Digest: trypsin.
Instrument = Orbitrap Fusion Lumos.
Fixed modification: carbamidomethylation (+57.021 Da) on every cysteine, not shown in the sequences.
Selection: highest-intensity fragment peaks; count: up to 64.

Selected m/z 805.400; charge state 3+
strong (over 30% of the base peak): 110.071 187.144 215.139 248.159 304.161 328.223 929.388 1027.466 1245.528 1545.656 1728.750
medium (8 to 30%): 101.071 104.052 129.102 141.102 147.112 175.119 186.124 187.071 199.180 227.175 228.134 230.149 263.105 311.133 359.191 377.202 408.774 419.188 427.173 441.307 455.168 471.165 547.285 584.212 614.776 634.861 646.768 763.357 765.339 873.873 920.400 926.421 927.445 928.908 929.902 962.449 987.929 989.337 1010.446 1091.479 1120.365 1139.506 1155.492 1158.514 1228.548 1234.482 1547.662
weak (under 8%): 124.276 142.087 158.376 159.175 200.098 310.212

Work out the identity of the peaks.
| m/z | ion |
|---|---|
| 175.119 | y1 +R |
| 304.161 | y2 +E |
| 419.188 | y3 +D |
| 547.285 | y4 +K |
| 763.357 | y6 +SE |
| 926.421 | y7 +Y |
| 1027.466 | y8 +T |
| 1158.514 | y9 +M |
| 1547.662 | y13 |
| 215.139 | b2 +TL |
| 328.223 | b3 +L |
| 441.307 | b4 +L |
| 1010.446 | y8-NH3 |
| 1728.750 | y15-H2O |
| 928.908 | y16-H2O++ |
| 310.212 | b3-H2O |
| 187.144 | a2 |
| 199.180 | LL-CO internal |
| 227.175 | LL internal |
| 228.134 | VQ internal |
| 101.071 | Q immonium |
| 104.052 | M immonium |

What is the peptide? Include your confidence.
1. TLLLVQQASSQSMTYSEKDER (0.99)